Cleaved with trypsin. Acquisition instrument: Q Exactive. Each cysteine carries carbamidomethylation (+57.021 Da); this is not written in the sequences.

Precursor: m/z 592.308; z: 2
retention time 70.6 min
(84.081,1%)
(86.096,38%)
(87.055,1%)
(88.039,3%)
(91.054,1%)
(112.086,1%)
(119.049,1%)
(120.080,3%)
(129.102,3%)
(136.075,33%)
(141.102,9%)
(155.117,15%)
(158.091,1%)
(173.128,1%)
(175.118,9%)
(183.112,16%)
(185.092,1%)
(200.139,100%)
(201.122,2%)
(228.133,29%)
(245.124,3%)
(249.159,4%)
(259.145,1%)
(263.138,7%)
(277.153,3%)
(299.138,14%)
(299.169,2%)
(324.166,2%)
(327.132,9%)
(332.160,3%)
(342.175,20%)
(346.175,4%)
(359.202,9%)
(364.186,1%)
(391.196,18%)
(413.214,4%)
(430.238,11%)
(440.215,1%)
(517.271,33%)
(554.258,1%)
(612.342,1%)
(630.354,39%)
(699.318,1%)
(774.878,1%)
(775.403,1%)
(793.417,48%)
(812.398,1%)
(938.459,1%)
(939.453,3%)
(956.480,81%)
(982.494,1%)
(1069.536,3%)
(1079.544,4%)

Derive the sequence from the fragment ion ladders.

The precursor's neutral mass is 1182.601 Da, given m/z 592.308 and charge 2+.

y series, reading in from the C-terminus, initial value water plus a proton (19.018):
y1 175.118: +156.100 = R
y3 359.202: +184.084 = a gap (could be P + S, in either order)
y4 430.238: +71.036 = A
y5 517.271: +87.033 = S
y6 630.354: +113.083 = L/I
y7 793.417: +163.063 = Y
y8 956.480: +163.063 = Y
What is left from the last y ion to MH+: 227.13 = a gap (could be A + R, or L/I + N, or Q + V, in either order)

Here is the b series, read from the N-terminus and starting from a proton (1.007):
b2 228.133: +227.126 = a gap (could be A + R, or L/I + N, or Q + V, in either order)
b3 391.196: +163.063 = Y
b4 554.258: +163.062 = Y

Sequence with mass gaps: <227.126>YYLSA<184.084>R. L stands for leucine or isoleucine, which have the same mass.

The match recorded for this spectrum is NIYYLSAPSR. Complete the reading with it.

227.126 = NI (calculated 227.127)
184.084 = PS (calculated 184.085)
Total: 1182.603 Da calculated, 1182.601 Da from the precursor.

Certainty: very high
Peak annotations:
  86.10 Imm-L/I
  87.06 a(1)
  112.09 Imm-R-17
  136.08 Imm-Y
  158.09 y(1)-17
  173.13 LS-28 internal
  175.12 y(1)
  183.11 LS-18 internal
  185.09 PS internal
  200.14 a(2)
  201.12 LS internal
  228.13 b(2)
  245.12 y(2)-17
  249.16 IY-28 internal
  277.15 IY internal
  299.14 YY-28 internal
  327.13 YY internal
  342.18 y(3)-17
  346.18 YLS-18 internal
  359.20 y(3)
  364.19 YLS internal
  391.20 b(3)
  413.21 y(4)-17
  430.24 y(4)
  440.22 IYY internal
  517.27 y(5)
  554.26 b(4)
  612.34 y(6)-18
  630.35 y(6)
  775.40 y(7)-18
  793.42 y(7)
  939.45 y(8)-17
  956.48 y(8)